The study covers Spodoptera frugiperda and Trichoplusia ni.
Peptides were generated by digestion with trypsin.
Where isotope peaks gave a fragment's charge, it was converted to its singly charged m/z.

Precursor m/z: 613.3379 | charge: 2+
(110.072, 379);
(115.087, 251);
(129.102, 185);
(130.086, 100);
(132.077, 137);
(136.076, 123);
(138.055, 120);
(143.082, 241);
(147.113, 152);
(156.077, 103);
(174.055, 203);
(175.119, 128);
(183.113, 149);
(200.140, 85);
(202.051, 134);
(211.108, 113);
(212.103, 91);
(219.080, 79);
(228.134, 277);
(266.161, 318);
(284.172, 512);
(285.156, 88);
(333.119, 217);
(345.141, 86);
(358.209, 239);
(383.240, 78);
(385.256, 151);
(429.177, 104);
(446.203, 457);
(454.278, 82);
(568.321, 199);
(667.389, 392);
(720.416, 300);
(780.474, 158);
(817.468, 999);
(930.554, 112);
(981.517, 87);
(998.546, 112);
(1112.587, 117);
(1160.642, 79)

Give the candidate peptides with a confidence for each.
{"INW(+31.99)IVNAVHK": "90%"}

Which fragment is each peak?
- 147.113: y(1)
- 284.172: y(2)
- 383.240: y(3)
- 454.278: y(4)
- 568.321: y(5)
- 667.389: y(6)
- 780.474: y(7)
- 998.546: y(8)
- 1112.587: y(9)
- 228.134: b(2)
- 446.203: b(3)
- 129.102: y(1)-18
- 130.086: y(1)-17
- 266.161: y(2)-18
- 981.517: y(8)-17
- 211.108: b(2)-17
- 429.177: b(3)-17
- 200.140: a(2)
- 285.156: internal VNA
- 333.119: internal NW(+31.99)
- 110.072: imm(H)

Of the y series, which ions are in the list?
y1, y2, y3, y4, y5, y6, y7, y8 and y9.